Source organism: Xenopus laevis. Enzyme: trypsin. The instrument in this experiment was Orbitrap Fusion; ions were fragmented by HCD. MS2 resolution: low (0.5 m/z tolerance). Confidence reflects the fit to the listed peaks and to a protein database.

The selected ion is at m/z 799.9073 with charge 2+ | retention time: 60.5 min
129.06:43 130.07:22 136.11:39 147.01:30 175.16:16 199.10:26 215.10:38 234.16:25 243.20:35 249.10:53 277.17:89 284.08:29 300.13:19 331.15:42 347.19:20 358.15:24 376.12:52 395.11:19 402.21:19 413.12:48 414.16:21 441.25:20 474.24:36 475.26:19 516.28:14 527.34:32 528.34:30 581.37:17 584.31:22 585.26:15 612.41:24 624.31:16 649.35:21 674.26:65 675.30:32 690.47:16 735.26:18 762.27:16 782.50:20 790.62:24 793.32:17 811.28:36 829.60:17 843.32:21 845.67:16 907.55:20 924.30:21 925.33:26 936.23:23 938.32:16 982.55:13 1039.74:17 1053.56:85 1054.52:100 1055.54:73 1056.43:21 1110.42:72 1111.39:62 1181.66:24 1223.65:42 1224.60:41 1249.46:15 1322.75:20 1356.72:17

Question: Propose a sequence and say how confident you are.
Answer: EFVIGELHPDDLSK 99%

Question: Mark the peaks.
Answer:
147.01: y1
234.16: y2
347.19: y3
674.26: y6
811.28: y7
924.30: y8
1053.56: y9
527.34: y9^2
1110.42: y10
1223.65: y11
612.41: y11^2
1322.75: y12
735.26: y13^2
277.17: b2
376.12: b3
925.33: b8
129.06: y1-H2O
793.32: y7-H2O
358.15: b3-H2O
249.10: a2
907.55: b8-H2O or y8-NH3
1111.39: y10+i

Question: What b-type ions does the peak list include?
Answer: b2, b3 and b8.

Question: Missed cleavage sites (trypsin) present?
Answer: Missed cleavages: none.

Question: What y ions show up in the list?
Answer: y1, y2, y3, y6, y7, y8, y9, y10, y11, y12 and y13.

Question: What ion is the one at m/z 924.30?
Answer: For m/z 924.30, the assignment is y8: the last 8 residues (LHPDDLSK), charge 1+.